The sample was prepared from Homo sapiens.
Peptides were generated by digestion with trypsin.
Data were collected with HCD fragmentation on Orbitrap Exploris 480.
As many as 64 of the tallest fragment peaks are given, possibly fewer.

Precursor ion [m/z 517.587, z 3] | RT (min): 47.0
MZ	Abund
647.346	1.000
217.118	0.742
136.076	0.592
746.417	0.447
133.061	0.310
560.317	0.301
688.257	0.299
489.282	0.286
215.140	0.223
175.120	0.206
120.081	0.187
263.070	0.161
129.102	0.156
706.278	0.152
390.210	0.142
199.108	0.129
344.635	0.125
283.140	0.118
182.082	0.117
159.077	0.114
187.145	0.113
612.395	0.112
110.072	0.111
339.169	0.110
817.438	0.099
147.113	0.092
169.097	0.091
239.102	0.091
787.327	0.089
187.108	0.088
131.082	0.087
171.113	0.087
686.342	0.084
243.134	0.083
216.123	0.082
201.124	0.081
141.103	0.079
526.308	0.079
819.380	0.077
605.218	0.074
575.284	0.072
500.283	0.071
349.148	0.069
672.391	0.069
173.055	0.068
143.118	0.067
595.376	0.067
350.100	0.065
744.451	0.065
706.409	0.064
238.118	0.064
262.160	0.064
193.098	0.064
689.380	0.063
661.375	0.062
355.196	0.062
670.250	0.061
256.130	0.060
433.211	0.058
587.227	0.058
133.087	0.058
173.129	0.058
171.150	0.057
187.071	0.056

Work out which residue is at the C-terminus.
Arginine, i.e. R.

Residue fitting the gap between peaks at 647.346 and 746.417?
The spacing of 99.071 matches valine (V), whose residue mass is 99.068.

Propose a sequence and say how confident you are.
1) M[Oxidation]DSPSATVVSAVQSR (very high)

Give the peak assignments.
ion	m/z
y(1)	175.120
y(3)	390.210
y(4)	489.282
y(5)	560.317
y(6)	647.346
y(7)	746.417
b(2)	263.070
b(3)	350.100
b(6)	605.218
b(7)	706.278
y(10)-H2O^2+	500.283
b(7)-H2O	688.257
b(8)-H2O	787.327
internal-PSA-H2O	238.118
internal-PSA	256.130

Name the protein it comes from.
Keratin, type II cytoskeletal 80 (KRT80, Q6KB66), residues 394 to 408.

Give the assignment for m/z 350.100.
The peak at m/z 350.100 comes from b(3), that is, the first 3 residues (MDS), charge 1+.

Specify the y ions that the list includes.
y1, y3, y4, y5, y6 and y7.

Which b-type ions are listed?
b2, b3, b6 and b7.